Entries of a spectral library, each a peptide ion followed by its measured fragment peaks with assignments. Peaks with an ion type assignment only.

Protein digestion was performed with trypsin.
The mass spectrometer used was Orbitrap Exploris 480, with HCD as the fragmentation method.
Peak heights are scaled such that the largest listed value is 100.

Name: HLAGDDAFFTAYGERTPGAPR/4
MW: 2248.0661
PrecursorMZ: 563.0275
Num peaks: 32
110.072 4 H immonium
120.081 100 F immonium
136.077 8 Y immonium
175.121 4 y1
221.130 12 int. FT-CO
223.157 3 a2
231.115 3 int. FT-H2O
249.125 5 int. FT
251.152 7 b2
255.147 4 y2-NH3
377.723 4 y7++
442.246 2 y8++
470.753 20 y9++
494.240 3 b5
497.288 5 y5
543.775 2 y10-NH3++
552.287 37 y10++
587.806 38 y11++
598.340 2 y6
609.268 16 b6
629.328 2 y12-H2O++
638.329 54 y12++
680.303 39 b7
702.857 12 y13-H2O++
711.864 42 y13++
776.396 2 y14-H2O++
776.893 4 y14-NH3++
785.396 6 y14++
785.895 7 y14++ M+1
827.373 21 b8
923.477 4 y9-NH3
974.441 3 b9
Certainty: 0.99

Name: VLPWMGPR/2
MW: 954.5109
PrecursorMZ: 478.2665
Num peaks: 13
104.053 30 M immonium
159.093 87 W immonium
175.120 8 y1
185.166 39 a2
213.162 8 b2
255.146 13 y2-NH3
272.174 17 y2
315.146 16 y5-NH3++
329.194 10 y3
372.188 67 y6++
460.236 46 y4
646.317 33 y5
743.370 100 y6
Certainty: 0.99